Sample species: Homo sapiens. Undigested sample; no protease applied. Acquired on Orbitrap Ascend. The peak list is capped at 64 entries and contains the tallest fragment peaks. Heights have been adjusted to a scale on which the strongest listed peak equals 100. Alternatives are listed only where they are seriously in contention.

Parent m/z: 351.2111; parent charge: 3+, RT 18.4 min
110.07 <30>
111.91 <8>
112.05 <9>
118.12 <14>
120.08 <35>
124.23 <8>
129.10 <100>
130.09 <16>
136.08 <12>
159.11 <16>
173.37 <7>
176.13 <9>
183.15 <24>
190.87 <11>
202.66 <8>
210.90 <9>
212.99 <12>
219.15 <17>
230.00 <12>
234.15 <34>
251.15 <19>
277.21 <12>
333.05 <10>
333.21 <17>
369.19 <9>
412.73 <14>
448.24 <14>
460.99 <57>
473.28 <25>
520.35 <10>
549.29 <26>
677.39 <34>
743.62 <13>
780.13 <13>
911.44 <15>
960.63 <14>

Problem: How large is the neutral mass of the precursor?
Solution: Taking the proton mass 1.00728 off the m/z and then multiplying by 3 gives 1050.611 Da.

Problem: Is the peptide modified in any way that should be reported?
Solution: None to report.

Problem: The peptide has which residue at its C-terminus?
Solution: K, that is, lysine.

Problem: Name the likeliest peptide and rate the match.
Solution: {"KVFKTDVSK": "99%"}

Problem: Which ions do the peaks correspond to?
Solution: imm F (120.08), y1-H2O (129.10), y1-NH3 (130.09), y2 (234.15), y3 (333.21), y7(2+) (412.73), y4 (448.24), y5 (549.29), y6 (677.39)

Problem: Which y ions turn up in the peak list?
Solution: y2, y3, y4, y5, y6 and y7.

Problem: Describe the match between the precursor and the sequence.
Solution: m/z calculated: 351.2097. Resulting error: +3.9 ppm.

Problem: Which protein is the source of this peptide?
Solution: OTU domain-containing protein 4 (OTUD4, Q01804), residues 175 to 183.

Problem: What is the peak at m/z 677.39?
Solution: You are looking at y6 at m/z 677.39, which corresponds to the last 6 residues (KTDVSK), charge 1+.